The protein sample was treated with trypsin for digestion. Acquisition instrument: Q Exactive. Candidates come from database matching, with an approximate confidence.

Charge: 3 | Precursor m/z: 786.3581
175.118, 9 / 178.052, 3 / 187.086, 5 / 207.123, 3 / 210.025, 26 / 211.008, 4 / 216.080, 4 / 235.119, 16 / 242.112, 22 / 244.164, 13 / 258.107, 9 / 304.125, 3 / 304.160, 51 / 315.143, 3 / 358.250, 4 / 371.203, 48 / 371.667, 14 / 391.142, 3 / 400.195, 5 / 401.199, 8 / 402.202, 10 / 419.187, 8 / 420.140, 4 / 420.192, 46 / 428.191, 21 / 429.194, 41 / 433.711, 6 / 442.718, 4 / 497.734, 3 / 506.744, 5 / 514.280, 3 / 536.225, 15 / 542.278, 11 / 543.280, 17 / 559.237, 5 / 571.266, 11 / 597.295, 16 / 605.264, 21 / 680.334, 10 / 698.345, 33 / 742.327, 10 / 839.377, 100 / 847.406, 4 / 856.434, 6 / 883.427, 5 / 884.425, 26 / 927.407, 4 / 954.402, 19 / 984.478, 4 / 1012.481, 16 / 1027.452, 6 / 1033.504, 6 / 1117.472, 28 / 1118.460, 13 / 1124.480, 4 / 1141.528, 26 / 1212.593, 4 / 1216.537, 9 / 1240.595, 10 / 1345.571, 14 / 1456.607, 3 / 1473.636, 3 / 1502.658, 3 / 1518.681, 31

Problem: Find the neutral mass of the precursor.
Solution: With 1.00728 as the proton mass, (m/z − 1.00728) × 3 = 2356.052 Da.

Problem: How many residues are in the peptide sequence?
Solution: Its length is 18 residues.

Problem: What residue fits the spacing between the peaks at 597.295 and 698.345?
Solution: Here the gap is 101.050, a match for threonine (T) with its residue mass of 101.048.

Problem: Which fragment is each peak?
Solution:
| m/z | ion |
|---|---|
| 175.12 | y1 +R |
| 304.16 | y2 +E |
| 419.19 | y3 +D |
| 605.26 | y4 +W |
| 742.33 | y5 +H |
| 371.67 | y5²⁺ |
| 839.38 | y6 +P |
| 420.19 | y6²⁺ |
| 954.40 | y7 +D |
| 1117.47 | y8 +Y |
| 559.24 | y8²⁺ |
| 1216.54 | y9 +V |
| 1345.57 | y10 +E |
| 1473.64 | y11 +Q |
| 371.20 | b3 +RVD |
| 597.30 | b5 +PE |
| 698.35 | b6 +T |
| 884.43 | b7 +W |
| 442.72 | b7²⁺ |
| 1012.48 | b8 +Q |
| 506.74 | b8²⁺ |
| 1141.53 | b9 +E |
| 571.27 | b9²⁺ |
| 1240.60 | b10 +V |
| 1518.68 | b12 +YD |
| 1027.45 | b16²⁺ |
| 1456.61 | y11-NH3 |
| 680.33 | b6-H2O |
| 433.71 | b7-H2O²⁺ |
| 497.73 | b8-H2O²⁺ |
| 856.43 | a7 |
| 1212.59 | a10 |
| 207.12 | int PH-CO |
| 235.12 | int PH |
| 258.11 | int QE |
| 315.14 | int WQ |
| 536.23 | int DPHW |

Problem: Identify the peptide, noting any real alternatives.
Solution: RVDPETWQEVYDPHWDER
Confidence: very high

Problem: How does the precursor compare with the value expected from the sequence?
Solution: That is an error of +0.7 ppm, since the calculated m/z is 786.3576.

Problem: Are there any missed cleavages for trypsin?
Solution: 1 altogether: after R1.

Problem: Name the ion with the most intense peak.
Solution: At m/z 839.377: y6, corresponding to the last 6 residues (PHWDER), charge 1+.